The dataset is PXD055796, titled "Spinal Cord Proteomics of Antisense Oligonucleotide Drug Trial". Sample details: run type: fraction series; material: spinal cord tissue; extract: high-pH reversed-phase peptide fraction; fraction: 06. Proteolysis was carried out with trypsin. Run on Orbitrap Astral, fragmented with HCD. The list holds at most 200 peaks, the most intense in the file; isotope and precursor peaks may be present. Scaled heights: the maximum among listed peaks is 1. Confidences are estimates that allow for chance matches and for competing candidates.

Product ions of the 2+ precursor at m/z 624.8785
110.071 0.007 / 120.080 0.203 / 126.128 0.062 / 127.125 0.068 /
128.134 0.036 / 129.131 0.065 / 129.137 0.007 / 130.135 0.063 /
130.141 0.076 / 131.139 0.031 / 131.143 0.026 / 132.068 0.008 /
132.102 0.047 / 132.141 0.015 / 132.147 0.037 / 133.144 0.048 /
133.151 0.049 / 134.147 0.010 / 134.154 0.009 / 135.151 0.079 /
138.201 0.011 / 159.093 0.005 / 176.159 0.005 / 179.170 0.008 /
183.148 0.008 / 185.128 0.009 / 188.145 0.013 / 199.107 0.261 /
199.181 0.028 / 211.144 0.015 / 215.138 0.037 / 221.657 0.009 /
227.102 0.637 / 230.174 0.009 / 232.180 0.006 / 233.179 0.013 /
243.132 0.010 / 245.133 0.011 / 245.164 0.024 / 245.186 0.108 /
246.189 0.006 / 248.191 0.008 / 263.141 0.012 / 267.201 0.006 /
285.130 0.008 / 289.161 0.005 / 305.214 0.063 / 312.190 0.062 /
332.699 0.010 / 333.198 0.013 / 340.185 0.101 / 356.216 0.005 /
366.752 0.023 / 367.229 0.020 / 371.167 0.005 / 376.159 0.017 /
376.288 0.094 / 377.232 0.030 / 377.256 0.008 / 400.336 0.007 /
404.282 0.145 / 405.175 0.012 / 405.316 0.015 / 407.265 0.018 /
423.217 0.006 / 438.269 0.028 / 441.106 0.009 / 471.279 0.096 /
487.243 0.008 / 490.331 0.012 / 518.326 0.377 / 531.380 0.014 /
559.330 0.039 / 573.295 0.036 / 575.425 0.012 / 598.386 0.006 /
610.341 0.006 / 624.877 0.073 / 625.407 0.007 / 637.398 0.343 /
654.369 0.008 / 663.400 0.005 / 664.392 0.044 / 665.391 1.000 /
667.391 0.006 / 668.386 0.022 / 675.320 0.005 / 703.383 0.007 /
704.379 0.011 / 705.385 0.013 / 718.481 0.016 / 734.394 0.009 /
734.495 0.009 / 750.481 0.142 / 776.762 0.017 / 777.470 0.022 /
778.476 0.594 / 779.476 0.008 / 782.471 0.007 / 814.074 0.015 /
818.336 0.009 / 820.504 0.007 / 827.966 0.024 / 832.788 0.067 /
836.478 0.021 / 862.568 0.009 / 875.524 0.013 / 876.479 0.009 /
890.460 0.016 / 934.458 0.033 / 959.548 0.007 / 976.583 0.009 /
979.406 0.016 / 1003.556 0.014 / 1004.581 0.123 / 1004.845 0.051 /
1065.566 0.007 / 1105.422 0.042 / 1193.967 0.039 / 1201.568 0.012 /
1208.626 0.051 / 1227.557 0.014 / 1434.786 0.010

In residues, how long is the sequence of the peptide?
A total of 8 residues.

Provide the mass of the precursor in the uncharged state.
M = (m/z − 1.00728) × 2 = 1247.742 Da.

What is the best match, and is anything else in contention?
(tmtpro)-VNFLPEII - 0.98

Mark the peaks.
245.186 -> y2+, 471.279 -> y4+, 404.282 -> b1+, 518.326 -> b2+, 665.391 -> b3+, 778.476 -> b4+, 875.524 -> b5+, 1004.581 -> b6+, 356.216 -> y3-H2O+, 376.288 -> a1+, 490.331 -> a2+, 637.398 -> a3+, 750.481 -> a4+, 624.877 -> p++, 183.148 -> LP-CO internal, 199.107 -> PE-CO internal, 211.144 -> LP internal, 215.138 -> EI-CO internal, 227.102 -> PE internal, 243.132 -> EI internal, 340.185 -> LPE internal, 120.080 -> imm(F), 305.214 -> intact tag, 126.128 -> reporter ion, 127.125 -> reporter ion, 128.134 -> reporter ion, 129.131 -> reporter ion, 129.137 -> reporter ion, 130.135 -> reporter ion, 130.141 -> reporter ion, 131.139 -> reporter ion, 131.143 -> reporter ion, 132.141 -> reporter ion, 132.147 -> reporter ion, 133.144 -> reporter ion, 133.151 -> reporter ion, 134.147 -> reporter ion, 134.154 -> reporter ion, 135.151 -> reporter ion, 246.189 -> y2+ iso1, 779.476 -> b4+ iso1

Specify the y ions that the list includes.
y2 and y4.

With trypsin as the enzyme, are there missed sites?
None.

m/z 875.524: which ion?
m/z 875.524 is identified as b5+, representing the first 5 residues (VNFLP), charge 1+.

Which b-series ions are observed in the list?
b1, b2, b3, b4, b5 and b6.